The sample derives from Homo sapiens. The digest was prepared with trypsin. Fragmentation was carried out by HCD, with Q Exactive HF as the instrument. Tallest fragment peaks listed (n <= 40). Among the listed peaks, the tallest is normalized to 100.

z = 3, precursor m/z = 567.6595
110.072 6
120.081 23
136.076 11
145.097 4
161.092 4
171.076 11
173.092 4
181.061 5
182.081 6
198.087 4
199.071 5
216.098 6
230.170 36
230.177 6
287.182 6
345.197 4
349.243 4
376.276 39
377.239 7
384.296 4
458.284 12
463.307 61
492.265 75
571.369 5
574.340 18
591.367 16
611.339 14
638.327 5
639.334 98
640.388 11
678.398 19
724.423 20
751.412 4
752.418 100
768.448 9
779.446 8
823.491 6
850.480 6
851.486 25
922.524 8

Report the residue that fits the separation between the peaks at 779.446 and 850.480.
The residue matching the gap of 71.034 is alanine (A), residue mass 71.037.

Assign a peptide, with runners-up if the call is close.
[TMT6plex]-FDFLVATSQSK[TMT6plex] (confidence 99%)

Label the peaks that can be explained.
376.28: y1
463.31: y2
591.37: y3
678.40: y4
779.45: y5
850.48: y6
377.24: b1
492.27: b2
639.33: b3
752.42: b4
851.49: b5
922.52: b6
574.34: y3-NH3
287.18: y3-H2O^2
349.24: a1
611.34: a3
724.42: a4
823.49: a5
145.10: internal AT-CO
173.09: internal AT
198.09: internal SQ-H2O
216.10: internal SQ
120.08: Imm-F
230.17: cleaved tag

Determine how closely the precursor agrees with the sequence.
Calculation gives m/z 567.6590, hence an error of +0.9 ppm.

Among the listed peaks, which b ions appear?
b1, b2, b3, b4, b5 and b6.

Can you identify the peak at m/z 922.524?
m/z 922.524, ion b6, the first 6 residues (FDFLVA), charge 1+.

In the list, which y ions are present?
y1, y2, y3, y4, y5 and y6.